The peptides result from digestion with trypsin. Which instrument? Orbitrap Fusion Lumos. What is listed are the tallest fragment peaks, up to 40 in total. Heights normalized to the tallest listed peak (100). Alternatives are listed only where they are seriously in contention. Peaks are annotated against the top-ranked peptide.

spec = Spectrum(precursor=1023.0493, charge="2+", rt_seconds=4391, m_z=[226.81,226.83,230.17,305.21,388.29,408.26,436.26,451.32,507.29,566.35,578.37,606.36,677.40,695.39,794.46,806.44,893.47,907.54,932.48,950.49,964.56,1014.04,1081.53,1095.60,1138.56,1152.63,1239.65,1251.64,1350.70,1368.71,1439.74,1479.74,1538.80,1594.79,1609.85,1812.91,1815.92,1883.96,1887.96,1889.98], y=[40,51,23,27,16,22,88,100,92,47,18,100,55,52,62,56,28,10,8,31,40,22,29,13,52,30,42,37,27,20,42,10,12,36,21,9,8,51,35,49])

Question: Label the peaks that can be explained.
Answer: 451.32 is y1 +K(+304.21) | 566.35 is y2 +D | 695.39 is y3 +E | 794.46 is y4 +V | 907.54 is y5 +I | 964.56 is y6 +G | 1095.60 is y7 +M | 1152.63 is y8 +G | 1239.65 is y9 +S | 1368.71 is y10 +E | 1439.74 is y11 +A | 1538.80 is y12 +V | 1609.85 is y13 +A | 436.26 is b1 +(+304.21)-M | 507.29 is b2 +A | 606.36 is b3 +V | 677.40 is b4 +A | 806.44 is b5 +E | 893.47 is b6 +S | 950.49 is b7 +G | 1081.53 is b8 +M | 1138.56 is b9 +G | 1251.64 is b10 +I | 1350.70 is b11 +V | 1479.74 is b12 +E | 1594.79 is b13 +D | 932.48 is b7-H2O | 408.26 is a1 | 578.37 is a3 | 1014.04 is precursor-H2O++ | 305.21 is whole tag

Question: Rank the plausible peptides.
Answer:
1. (+304.21)-MAVAESGMGIVEDK(+304.21): 99%

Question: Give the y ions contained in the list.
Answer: y1, y2, y3, y4, y5, y6, y7, y8, y9, y10, y11, y12 and y13.

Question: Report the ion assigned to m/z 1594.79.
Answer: m/z 1594.79 is labelled b13, which refers to the first 13 residues (MAVAESGMGIVED), charge 1+.

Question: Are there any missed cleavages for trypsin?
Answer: Missed sites: 0.

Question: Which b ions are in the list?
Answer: b1, b2, b3, b4, b5, b6, b7, b8, b9, b10, b11, b12 and b13.